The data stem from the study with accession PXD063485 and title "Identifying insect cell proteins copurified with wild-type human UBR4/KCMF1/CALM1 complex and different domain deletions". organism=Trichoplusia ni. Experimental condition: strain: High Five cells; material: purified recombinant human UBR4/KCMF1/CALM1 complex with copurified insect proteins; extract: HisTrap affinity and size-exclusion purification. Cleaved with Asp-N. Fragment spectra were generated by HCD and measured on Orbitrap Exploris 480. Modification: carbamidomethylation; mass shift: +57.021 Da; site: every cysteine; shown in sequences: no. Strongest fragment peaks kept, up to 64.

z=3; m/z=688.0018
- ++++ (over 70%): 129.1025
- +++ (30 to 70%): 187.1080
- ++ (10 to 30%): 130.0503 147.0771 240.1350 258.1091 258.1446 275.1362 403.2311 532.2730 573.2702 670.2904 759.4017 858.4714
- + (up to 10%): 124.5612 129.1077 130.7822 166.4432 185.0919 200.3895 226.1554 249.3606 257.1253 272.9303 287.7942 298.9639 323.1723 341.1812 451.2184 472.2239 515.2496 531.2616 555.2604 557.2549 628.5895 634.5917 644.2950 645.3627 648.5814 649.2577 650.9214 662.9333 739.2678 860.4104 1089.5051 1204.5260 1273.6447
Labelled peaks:
- y1, 147.08
- y2, 275.14
- y3, 403.23
- y4, 532.27
- y5, 645.36
- y6, 759.40
- y7, 858.47
- y15++, 860.41
- b5, 515.25
- b6, 644.30
- b8++, 451.22
- b11, 1204.53
- y1-NH3, 130.05
- y2-H2O, 257.13
- y2-NH3, 258.11
- a2, 187.11
Best hit: DVKGDEKESSEVNIEKQQ (very strong)
Modified residues: none
Organism: Trichoplusia ni
Precursor neutral mass: 2060.984 Da
Order not shown by the fragments: D1-K3, G4-D5, K7-E8, S9-E11